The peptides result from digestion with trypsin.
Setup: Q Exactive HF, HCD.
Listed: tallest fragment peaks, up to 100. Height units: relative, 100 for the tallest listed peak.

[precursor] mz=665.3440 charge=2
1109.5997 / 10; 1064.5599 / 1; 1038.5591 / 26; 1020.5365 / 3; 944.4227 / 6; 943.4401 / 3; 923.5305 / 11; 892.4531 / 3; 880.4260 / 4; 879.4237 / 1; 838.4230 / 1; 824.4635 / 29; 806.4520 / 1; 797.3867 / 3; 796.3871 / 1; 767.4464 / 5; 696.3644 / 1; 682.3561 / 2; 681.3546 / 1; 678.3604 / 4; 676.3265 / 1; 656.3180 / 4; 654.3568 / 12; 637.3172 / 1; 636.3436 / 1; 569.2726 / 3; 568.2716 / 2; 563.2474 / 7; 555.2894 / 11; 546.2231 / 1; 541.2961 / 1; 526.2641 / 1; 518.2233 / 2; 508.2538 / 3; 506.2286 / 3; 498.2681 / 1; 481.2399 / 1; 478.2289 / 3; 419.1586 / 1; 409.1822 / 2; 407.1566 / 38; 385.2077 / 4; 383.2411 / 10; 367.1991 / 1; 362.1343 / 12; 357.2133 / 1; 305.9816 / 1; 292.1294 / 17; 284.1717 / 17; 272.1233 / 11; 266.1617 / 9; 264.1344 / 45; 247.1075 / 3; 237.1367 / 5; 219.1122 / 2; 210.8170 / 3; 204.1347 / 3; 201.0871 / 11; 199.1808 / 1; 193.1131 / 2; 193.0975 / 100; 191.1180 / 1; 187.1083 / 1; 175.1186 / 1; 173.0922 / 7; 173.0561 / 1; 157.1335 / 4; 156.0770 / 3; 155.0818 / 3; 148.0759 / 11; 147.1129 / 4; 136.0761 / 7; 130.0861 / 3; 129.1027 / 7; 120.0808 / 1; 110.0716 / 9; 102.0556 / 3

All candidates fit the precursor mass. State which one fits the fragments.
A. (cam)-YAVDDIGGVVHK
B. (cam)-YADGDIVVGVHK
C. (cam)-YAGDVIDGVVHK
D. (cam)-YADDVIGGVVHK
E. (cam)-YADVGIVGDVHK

E, (cam)-YADVGIVGDVHK. The matched b and y ions number 8 for A, 8 for B, 10 for C, 8 for D and 16 for E.

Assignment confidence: very likely
Annotated peaks: 110.0716 is imm(H); 129.1027 is y1-H2O; 130.0861 is y1-NH3; 136.0761 is imm(Y); 147.1129 is y1; 173.0561 is internal-GD; 193.0975 is a1; 237.1367 is internal-VH; 264.1344 is a2; 266.1617 is y2-H2O; 272.1233 is internal-DVG; 284.1717 is y2; 292.1294 is b2; 383.2411 is y3; 385.2077 is internal-DVGI; 407.1566 is b3; 409.1822 is internal-GDVH; 478.2289 is a4; 481.2399 is y4-NH3; 498.2681 is y4; 506.2286 is b4; 555.2894 is y5; 563.2474 is b5; 636.3436 is y6-H2O; 654.3568 is y6; 676.3265 is b6; 767.4464 is y7; 806.4520 is y8-H2O; 824.4635 is y8; 923.5305 is y9; 1038.5591 is y10; 1109.5997 is y11